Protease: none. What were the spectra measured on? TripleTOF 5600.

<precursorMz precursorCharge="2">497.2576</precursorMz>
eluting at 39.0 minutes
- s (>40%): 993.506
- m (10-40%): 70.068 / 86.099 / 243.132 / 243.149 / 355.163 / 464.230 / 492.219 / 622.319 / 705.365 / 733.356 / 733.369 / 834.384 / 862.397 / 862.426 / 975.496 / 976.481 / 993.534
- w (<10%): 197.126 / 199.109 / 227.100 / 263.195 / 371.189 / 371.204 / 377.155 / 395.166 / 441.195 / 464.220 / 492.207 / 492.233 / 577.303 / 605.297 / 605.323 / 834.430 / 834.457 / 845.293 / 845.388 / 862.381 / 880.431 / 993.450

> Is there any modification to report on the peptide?
The answer is no.

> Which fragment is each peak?
227.100 b2; 355.163 b3; 492.219 b4; 605.297 b5; 733.369 b6; 862.397 b7; 243.132 y2-H2O; 371.189 y3-H2O; 622.319 y5-NH3; 845.388 b7-NH3; 199.109 a2; 464.220 a4; 577.303 a5; 705.365 a6; 377.155 int. EQH-H2O; 395.166 int. EQH; 70.068 Imm-P; 86.099 Imm-L/I

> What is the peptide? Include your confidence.
PEQHLQEL [almost certain]